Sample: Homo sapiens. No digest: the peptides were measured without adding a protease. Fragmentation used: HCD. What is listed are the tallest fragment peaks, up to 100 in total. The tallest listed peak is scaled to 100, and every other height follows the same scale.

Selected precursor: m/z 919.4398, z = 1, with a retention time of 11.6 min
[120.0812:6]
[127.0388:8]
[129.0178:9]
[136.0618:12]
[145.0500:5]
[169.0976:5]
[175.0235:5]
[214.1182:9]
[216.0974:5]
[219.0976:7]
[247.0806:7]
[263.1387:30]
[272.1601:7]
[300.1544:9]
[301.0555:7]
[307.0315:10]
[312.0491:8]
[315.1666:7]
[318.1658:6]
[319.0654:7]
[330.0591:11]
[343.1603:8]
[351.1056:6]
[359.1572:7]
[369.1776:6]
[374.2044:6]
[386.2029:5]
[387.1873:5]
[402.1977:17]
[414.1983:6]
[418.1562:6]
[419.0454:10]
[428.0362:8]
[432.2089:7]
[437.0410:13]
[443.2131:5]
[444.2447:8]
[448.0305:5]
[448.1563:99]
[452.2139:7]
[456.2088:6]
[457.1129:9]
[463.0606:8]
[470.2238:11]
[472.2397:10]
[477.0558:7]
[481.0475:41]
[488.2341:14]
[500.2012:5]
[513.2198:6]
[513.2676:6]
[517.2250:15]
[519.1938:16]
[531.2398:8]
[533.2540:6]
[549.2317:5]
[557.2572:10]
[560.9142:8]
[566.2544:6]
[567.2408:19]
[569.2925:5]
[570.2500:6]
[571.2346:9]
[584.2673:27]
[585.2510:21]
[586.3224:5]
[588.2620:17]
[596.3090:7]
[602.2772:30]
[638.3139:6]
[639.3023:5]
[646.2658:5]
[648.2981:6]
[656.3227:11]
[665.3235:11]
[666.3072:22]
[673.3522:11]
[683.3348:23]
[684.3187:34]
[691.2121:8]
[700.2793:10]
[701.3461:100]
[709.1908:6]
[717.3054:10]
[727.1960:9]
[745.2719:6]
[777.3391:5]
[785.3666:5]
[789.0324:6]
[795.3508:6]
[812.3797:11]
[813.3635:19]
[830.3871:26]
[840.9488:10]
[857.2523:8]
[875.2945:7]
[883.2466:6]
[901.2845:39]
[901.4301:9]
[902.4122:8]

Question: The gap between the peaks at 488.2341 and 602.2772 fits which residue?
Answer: The step is 114.0431; asparagine (N) has residue mass 114.0429 and matches it.

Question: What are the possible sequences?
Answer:
* ALDSTNVEA [99%]

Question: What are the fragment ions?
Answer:
b7	701.3461
b7-NH3	684.3187
b6	602.2772
b6-H2O	584.2673
b8	830.3871
b7-H2O	683.3348
b6-NH3	585.2510
b8-NH3	813.3635
int STNV	402.1977
b5	488.2341
b8-H2O	812.3797
b5-H2O	470.2238
a7	673.3522
y7-H2O	717.3054
b3	300.1544
p-H2O	901.4301
int NVE	343.1603
p-NH3	902.4122
y4	432.2089
int TNV	315.1666
a3	272.1601
y2	219.0976
y4-H2O	414.1983
b4-H2O	369.1776
y5	533.2540
int DSTN	418.1562
y3	318.1658
b4	387.1873

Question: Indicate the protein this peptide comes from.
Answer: Ras-related protein Rab-11A (RAB11A, P62491), residues 155 to 163.

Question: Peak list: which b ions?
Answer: b3, b4, b5, b6, b7 and b8.